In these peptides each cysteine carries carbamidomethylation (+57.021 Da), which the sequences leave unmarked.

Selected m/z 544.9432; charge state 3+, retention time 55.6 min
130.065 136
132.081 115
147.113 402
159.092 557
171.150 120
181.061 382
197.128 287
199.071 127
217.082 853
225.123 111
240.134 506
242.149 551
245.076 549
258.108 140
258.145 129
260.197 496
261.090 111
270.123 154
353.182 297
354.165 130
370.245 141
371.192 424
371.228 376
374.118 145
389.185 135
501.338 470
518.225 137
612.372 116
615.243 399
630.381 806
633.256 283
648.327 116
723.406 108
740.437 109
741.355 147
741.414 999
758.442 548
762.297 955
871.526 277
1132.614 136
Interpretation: DEEKMELQEIQLK
Confidence: 50%
Other contenders: DEEKMEIQEIQLK, 50%
The sequence fits with Ile and with Leu.
Fragment annotation (best match):
  147.113 y1
  217.082 a2
  240.134 EK-18 internal
  242.149 LQ internal
  245.076 b2
  258.108 QE internal
  258.145 EK internal
  260.197 y2
  261.090 ME internal
  353.182 ELQ-18 internal
  370.245 y3-18
  371.192 ELQ internal
  371.228 y3-17
  374.118 b3
  389.185 EKM internal
  501.338 y4
  518.225 EEKM internal
  612.372 y5-18
  615.243 b5-18
  630.381 y5
  633.256 b5
  740.437 y6-18
  741.414 y6-17
  758.442 y6
  762.297 b6
  871.526 y7

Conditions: The sample originates from Mus musculus. Conditions of this sample: material: soleus muscle fiber sarcoplasm, laser-microdissected; extract: tryptic digest. Digest: trypsin. Instrument for these spectra: Q Exactive.